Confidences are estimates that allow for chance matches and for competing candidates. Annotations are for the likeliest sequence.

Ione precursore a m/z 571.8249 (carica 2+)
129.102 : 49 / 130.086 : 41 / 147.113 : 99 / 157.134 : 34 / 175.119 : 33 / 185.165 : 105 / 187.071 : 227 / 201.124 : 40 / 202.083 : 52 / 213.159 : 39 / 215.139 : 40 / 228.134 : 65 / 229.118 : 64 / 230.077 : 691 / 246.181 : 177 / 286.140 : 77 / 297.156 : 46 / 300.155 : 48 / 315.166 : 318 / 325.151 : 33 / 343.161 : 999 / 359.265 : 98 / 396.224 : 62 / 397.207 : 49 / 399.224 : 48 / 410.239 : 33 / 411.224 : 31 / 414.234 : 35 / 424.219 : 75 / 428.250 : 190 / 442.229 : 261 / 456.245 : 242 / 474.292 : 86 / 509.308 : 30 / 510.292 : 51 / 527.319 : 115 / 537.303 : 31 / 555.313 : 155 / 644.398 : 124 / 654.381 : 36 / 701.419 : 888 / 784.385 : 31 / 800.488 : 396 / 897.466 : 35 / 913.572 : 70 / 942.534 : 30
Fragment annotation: b(3) = 343.161, y(7) = 701.419, b(2) = 230.077, y(8) = 800.488, a(3) = 315.166, b(4) = 442.229, y(2) = 246.181, y(6) = 644.398, int(LV-CO) = 185.165, y(1) = 147.113, y(3) = 359.265, y(4) = 474.292, int(GLD) = 286.140, b(4)-H2O = 424.219, y(9) = 913.572, int(GGL) = 228.134, int(LD) = 229.118, a(2) = 202.083, y(1)-H2O = 129.102, int(ELVG) = 399.224, y(1)-NH3 = 130.086, int(LD-CO) = 201.124, int(LV) = 213.159, a(4) = 414.234, b(9) = 897.466, b(3)-H2O = 325.151, b(8) = 784.385
Interpretation: [+43.0058]-GELVGGLDIVK (very strong, 99%)
Modified residues: carbamylation on the N-terminus | Elemental formula: C50H87N13O17 | Theoretical neutral mass: 1141.6343 Da | Residues whose order the peaks leave open: G1-E2, G6-L7

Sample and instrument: The sample comes from Homo sapiens. Sample details: clinical group: histologically normal; time: adult; material: CD4+ T cells; extract: basic reversed-phase peptide fractionation; method: basic reversed-phase fractionation, LTQ Orbitrap Elite; fraction: 08. The digestion used trypsin. Precursor fragmentation: HCD.